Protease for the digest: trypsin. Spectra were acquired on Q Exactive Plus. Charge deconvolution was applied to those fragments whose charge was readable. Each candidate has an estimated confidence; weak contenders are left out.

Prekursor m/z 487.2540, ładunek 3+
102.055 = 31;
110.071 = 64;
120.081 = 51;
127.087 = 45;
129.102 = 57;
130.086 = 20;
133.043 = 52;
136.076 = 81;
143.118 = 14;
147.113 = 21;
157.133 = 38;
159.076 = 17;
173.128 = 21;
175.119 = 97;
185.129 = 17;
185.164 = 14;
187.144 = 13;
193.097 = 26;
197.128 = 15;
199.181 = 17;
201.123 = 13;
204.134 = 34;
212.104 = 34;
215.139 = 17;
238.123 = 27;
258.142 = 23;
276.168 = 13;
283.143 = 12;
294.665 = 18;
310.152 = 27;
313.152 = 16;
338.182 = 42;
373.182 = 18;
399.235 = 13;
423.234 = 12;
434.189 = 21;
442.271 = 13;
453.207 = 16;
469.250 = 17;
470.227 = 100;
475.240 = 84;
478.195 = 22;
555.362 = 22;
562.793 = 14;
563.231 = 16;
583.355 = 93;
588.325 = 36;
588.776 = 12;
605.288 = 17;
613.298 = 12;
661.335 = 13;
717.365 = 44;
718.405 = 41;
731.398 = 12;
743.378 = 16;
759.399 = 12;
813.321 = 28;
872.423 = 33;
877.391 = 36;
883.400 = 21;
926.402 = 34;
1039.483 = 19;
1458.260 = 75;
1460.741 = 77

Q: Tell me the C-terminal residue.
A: That is arginine (R).

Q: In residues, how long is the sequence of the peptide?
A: 11 residues in total.

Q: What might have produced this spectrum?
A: RELALC[+57.0215]ELHYR
How sure: secure, 99%

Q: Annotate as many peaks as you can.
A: 175.12 -> y1 | 338.18 -> y2 | 475.24 -> y3 | 238.12 -> y3²⁺ | 588.33 -> y4 | 294.67 -> y4²⁺ | 717.37 -> y5 | 877.39 -> y6 | 399.24 -> b3 | 583.36 -> b5 | 743.38 -> b6 | 872.42 -> b7 | 555.36 -> a5 | 102.06 -> imm. E | 110.07 -> imm. H | 133.04 -> imm. C(cam) | 136.08 -> imm. Y

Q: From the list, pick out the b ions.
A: b3, b5, b6 and b7.

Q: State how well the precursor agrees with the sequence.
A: Computed m/z 487.2540, giving 0.0 ppm error.

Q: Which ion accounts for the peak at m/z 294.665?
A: The annotation at m/z 294.665 is y4²⁺, which stands for the last 4 residues (LHYR), charge 2+.

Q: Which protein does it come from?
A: AAA family protein disaggregase ClpG (clpG, A0A643J3J3), residues 27 to 37; the same sequence is also encoded elsewhere (other genes: 3).